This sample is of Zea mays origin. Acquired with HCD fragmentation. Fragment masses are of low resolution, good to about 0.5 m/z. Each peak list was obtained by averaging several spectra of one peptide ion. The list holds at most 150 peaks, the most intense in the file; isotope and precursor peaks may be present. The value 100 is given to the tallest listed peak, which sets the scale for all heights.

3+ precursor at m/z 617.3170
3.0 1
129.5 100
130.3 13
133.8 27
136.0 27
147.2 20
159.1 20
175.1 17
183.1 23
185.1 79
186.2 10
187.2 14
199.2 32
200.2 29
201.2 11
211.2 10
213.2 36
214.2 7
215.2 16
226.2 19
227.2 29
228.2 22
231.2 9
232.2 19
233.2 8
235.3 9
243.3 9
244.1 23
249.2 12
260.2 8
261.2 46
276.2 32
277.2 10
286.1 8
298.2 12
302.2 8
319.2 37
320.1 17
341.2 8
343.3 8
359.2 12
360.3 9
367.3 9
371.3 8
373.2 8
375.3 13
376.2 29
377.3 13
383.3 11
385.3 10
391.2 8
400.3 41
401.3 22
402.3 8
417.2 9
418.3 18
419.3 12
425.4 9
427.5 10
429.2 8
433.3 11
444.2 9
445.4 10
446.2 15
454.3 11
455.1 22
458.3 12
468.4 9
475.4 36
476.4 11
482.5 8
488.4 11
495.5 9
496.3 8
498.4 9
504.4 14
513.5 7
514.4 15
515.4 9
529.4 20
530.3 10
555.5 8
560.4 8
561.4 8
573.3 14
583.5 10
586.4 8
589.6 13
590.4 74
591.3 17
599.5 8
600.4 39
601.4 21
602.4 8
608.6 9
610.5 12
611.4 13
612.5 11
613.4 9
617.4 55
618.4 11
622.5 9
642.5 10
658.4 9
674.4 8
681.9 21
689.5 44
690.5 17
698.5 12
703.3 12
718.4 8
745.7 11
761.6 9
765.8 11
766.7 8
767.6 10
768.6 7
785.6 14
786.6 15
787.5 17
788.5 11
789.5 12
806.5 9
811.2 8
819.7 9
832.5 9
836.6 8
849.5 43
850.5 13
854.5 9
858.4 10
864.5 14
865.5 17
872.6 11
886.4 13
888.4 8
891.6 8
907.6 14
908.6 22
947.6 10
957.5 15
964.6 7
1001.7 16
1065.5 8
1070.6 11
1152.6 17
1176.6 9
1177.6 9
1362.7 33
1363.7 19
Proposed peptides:
  VLFKPISSEC(cam)VDVDNK (prob. 0.99)
Modifications: carbamidomethylation on C10
Matched intensity: 28%
Bond coverage: 12 of 15
Residues whose order the peaks leave open: V1-L2, F3-K4, P5-I6
Fragment ions: 185.1 = a2 | 590.4 = y5 | 261.2 = y2 | 689.5 = y6 | 849.5 = y7 | 475.4 = y4 | 213.2 = b2 | 1362.7 = y12 | 376.2 = y3 | 681.9 = y12++ | 147.2 = y1 | 1363.7 = y12 isotope | 1152.6 = y10 | 591.3 = y5 isotope | 690.5 = y6 isotope | 1001.7 = b9 | 785.6 = b7 | 850.5 = y7 isotope | 698.5 = b6 | 359.2 = y3-NH3 | 458.3 = y4-NH3 | 488.4 = b4 | 476.4 = y4 isotope | 872.6 = b8 | 767.6 = b7-H2O | 819.7 = y14++ | 1065.5 = y9